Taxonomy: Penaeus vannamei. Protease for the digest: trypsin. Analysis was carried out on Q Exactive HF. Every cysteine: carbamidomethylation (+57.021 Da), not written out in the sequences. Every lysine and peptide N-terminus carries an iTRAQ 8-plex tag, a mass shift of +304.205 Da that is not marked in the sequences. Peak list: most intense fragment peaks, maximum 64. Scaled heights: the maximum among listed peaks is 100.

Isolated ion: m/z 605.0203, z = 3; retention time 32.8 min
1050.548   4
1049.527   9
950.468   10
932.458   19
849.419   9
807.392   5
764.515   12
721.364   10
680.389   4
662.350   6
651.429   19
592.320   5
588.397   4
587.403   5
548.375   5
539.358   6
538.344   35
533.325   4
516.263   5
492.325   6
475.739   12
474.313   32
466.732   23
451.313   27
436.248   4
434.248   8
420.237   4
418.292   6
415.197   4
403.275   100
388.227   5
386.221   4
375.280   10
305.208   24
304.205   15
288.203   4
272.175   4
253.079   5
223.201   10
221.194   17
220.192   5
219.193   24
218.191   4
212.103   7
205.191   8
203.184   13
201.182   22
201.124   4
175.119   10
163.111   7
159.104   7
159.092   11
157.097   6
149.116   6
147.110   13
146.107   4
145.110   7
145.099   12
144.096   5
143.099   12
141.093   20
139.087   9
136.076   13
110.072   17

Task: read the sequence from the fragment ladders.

Neutral precursor mass: 1812.039 Da, from m/z 605.0203 at charge 3+.

y ions in order from the C-terminus, measured from water plus a proton (19.018):
y1 451.313: +432.295 = K(+304.21)
y2 538.344: +87.031 = S
y3 651.429: +113.085 = L/I
y4 764.515: +113.086 = L/I
The gap from the last y ion to the whole peptide (MH+) is 1048.53, which corresponds to unidentified residues

Here is the b series, read from the N-terminus and starting from a proton (1.007):
b1 434.248: +433.241 = E with the terminal +304.21
b3 592.320: +158.072 = tentatively A + S, or G + T, order unknown
b4 721.364: +129.044 = E
b5 849.419: +128.055 = Q
b6 950.468: +101.049 = T
b7 1049.527: +99.059 = V

From these steps alone: E[gap 158.072]EQTVLLSK. Each L may be isoleucine.

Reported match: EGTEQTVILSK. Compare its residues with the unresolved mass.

GT accounts for the 158.072 gap (calc. 158.069).
Whole peptide: calculated 1812.045 Da, measured 1812.039.

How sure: 99%
Marked peaks: 305.208 whole tag; 434.248 b1; 451.313 y1; 474.313 y6-NH3++; 538.344 y2; 592.320 b3; 651.429 y3; 721.364 b4; 764.515 y4; 849.419 b5; 932.458 b6-H2O; 950.468 b6; 1049.527 b7